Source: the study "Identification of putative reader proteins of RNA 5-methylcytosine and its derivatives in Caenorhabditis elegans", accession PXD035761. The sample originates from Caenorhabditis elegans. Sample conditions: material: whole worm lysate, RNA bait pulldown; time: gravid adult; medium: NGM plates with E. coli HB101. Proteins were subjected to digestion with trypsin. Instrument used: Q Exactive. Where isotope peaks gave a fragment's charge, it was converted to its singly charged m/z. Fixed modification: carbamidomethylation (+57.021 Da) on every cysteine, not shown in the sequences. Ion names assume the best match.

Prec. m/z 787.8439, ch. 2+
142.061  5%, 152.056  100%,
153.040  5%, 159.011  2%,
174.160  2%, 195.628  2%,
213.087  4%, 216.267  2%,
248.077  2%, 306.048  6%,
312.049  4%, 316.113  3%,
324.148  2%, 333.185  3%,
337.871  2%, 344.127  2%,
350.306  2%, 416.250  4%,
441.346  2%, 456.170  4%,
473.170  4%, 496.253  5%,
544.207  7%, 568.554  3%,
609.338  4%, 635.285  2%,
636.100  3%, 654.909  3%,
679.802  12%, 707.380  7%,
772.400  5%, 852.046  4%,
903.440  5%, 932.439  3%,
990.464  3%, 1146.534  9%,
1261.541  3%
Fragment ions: 333.185: y3, 496.253: y4, 609.338: y5, 772.400: y6, 903.440: y7, 1146.534: y10, 1261.541: y11, 679.802: y12 2+
Putative peptide: ESPDGGEMYLYGTR [99%]
Formula: C67H99N17O25S
Share of listed intensity explained: 19%
Bonds covered: 8 of 13
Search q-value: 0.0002